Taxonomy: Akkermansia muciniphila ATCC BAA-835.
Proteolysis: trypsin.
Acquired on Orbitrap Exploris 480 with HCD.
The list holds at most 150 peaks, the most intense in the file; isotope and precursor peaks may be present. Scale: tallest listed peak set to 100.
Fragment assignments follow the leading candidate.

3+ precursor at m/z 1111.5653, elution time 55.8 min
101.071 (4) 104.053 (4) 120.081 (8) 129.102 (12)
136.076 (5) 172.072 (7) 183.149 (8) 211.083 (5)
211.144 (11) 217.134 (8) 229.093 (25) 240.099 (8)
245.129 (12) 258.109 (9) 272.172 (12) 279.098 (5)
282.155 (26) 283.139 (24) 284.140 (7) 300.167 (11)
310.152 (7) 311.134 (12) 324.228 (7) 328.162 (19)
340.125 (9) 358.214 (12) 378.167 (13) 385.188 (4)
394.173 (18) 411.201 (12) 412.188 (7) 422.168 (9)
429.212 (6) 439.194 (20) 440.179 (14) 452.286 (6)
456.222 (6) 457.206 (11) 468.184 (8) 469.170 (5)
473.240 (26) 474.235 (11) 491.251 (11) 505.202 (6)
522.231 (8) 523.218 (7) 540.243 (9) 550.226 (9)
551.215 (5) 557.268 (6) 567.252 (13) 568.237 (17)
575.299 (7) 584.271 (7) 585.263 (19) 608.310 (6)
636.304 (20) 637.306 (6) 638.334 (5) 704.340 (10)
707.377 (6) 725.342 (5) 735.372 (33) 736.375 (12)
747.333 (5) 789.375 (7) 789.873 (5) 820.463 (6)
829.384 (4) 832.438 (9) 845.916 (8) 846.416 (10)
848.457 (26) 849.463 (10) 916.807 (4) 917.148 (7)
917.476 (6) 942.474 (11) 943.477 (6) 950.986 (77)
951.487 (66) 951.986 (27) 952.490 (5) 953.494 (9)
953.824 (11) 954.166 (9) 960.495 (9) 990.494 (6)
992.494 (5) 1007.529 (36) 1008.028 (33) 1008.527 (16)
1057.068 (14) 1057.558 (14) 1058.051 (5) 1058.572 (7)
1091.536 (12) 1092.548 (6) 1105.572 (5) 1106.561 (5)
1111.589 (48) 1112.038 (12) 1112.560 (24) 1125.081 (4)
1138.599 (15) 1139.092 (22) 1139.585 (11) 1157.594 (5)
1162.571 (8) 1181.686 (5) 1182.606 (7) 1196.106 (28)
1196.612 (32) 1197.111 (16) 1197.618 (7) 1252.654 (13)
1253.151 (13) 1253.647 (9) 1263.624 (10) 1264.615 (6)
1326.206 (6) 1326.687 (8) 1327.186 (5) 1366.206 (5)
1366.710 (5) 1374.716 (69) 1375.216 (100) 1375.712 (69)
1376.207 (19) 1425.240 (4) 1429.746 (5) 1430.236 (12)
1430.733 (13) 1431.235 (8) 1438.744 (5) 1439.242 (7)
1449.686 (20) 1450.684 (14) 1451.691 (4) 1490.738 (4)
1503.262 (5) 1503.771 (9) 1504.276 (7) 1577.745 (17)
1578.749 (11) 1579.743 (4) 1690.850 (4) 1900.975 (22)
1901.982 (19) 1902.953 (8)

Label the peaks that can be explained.
y24++ isotope	1375.216
y17++	950.986
y24++ 2nd isotope	1375.712
y24++	1374.716
y17++ isotope	951.487
y18++	1007.529
y18++ isotope	1008.028
internal PFIDYV	735.372
y21++ isotope	1196.612
y21++	1196.106
y17++ 2nd isotope	951.986
internal PFID	473.240
b3	229.093
y17	1900.975
y20++ isotope	1139.092
b5-H2O	439.194
internal PFIDY	636.304
y13	1449.686
b6	585.263
b4	328.162
y17 isotope	1901.982
y24++ 3rd isotope	1376.207
y14	1577.745
b6-NH3	568.237
y21++ 2nd isotope	1197.111
y18++ 2nd isotope	1008.527
y20++	1138.599
b5-NH3	440.179
y19++	1057.068
y13 isotope	1450.684
y22++	1252.654
y25-NH3++ isotope	1430.733
internal DYV	378.167
b6-H2O	567.252
y22++ isotope	1253.151
b4-NH3	311.134
internal PF	245.129
y25-NH3++	1430.236
internal PFIDYV isotope	736.375
y2	272.172
y9	1091.536
internal PFI	358.214
internal IDYV	491.251
b9	942.474
internal LP	211.144
y14 isotope	1578.749
b5	457.206
a4	300.167
y20++ 2nd isotope	1139.585
y11	1263.624
y6	704.340
y15++ isotope	846.416
y22++ 2nd isotope	1253.647
y7	832.438
y26++ isotope	1503.771
y8	960.495
internal EQ	258.109
internal PF-CO	217.134
y15++	845.916
y10	1162.571
internal LP-CO	183.149
y25-NH3++ 2nd isotope	1431.235
Imm-F	120.081
internal EQ-H2O	240.099
y14++	789.375
y5	575.299
b2	172.072
y26++ 2nd isotope	1504.276
y21++ 3rd isotope	1197.618
internal LPL	324.228
b4-H2O	310.152
y25++ isotope	1439.242
internal PFIDY isotope	637.306
a6	557.268
b9 isotope	943.477
y29+++	1092.548
a5	429.212
internal PLIQ	452.286
y17++ 3rd isotope	952.490
y26++	1503.262
y13++	725.342
p-H2O+++	1105.572
Imm-Y	136.076
internal DY	279.098
y25-H2O++	1429.746
y25++	1438.744
y14++ isotope	789.873
b3-H2O	211.083
Imm-Q	101.071
y14 2nd isotope	1579.743
y13 2nd isotope	1451.691
b8	829.384
Imm-M	104.053

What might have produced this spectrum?
GNGVEQPFIDYVLPLIQGETAMQKECSLPR, secure, 99%